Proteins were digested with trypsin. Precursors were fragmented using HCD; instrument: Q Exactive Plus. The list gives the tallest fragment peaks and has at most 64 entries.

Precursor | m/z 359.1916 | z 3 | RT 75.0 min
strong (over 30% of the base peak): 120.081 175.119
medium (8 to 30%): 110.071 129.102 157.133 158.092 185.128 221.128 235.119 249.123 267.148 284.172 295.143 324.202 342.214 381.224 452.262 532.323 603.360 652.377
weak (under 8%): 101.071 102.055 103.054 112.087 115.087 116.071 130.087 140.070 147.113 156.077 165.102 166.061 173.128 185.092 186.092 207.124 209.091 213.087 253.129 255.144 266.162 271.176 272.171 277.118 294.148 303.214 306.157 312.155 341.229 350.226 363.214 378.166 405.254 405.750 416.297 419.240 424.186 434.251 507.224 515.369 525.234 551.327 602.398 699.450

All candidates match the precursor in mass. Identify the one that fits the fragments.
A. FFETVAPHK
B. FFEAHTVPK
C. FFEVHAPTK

Best fit: A

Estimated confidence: firm, 99%
Identified fragments:
  102.055 imm(E)
  110.071 imm(H)
  120.081 imm(F)
  129.102 y(1)-H2O
  130.087 y(1)-NH3
  147.113 y(1)
  266.162 y(2)-H2O
  267.148 a(2)
  284.172 y(2)
  295.143 b(2)
  306.157 internal APH
  363.214 y(3)-H2O
  378.166 internal FET
  381.224 y(3)
  424.186 b(3)
  434.251 y(4)-H2O
  452.262 y(4)
  507.224 b(4)-H2O
  525.234 b(4)
  551.327 y(5)
  652.377 y(6)